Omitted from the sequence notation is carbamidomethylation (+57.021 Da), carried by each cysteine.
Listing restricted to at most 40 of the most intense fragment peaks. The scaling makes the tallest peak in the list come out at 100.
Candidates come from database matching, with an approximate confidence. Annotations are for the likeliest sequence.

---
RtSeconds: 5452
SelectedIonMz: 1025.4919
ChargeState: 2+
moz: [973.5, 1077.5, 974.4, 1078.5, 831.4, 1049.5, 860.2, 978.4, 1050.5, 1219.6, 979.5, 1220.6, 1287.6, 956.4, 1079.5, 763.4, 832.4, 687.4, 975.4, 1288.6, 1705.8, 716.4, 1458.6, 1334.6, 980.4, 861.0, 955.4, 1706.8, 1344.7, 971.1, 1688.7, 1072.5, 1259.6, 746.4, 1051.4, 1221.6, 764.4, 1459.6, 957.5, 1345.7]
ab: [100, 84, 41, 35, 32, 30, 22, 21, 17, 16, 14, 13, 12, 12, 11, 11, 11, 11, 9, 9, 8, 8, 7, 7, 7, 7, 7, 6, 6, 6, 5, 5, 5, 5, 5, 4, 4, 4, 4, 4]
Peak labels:
mz,ion
716.4,b6
746.4,y7-17
763.4,y7
764.4,y7 iso1
831.4,b7
832.4,b7 iso1
860.2,y15^2+
955.4,y9-18
956.4,y9-17
957.5,y9-17 iso1
973.5,y9
974.4,y9 iso1
978.4,b8
979.5,b8 iso1
1049.5,a9
1072.5,y10
1077.5,b9
1078.5,b9 iso1
1219.6,y11
1220.6,y11 iso1
1259.6,a11
1287.6,b11
1288.6,b11 iso1
1334.6,y12
1344.7,b12
1345.7,b12 iso1
1458.6,b13
1459.6,b13 iso1
1688.7,b15-17
1705.8,b15
1706.8,b15 iso1
Likeliest peptide: MAELRDDFVPLGNCSPTK
How sure: almost certain
Bond coverage: 9 of 17
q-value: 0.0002
Protein: Interference hedgehog (ihog, Q9VM64)
Position in protein: 747-764
Protein's organism: Drosophila melanogaster

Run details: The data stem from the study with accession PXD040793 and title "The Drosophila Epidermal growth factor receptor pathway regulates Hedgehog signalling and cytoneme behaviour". In terms of species, the sample is from Drosophila melanogaster. The study asks how the EGFR pathway regulates Hedgehog signalling and cytoneme behaviour in Drosophila epithelia, with a focus on the Hh co-receptor Ihog. To find Ihog-binding proteins, larvae expressing Ihog-RFP or RFP alone were lysed, the tagged proteins were pulled down with RFP-Trap beads, and the co-precipitated proteins were identified by LC-MS/MS. The proteins underwent trypsin digestion. The instrument was LTQ Orbitrap Velos, and the fragmentation method was CID. The fragment scans are low resolution (about ±0.5 m/z).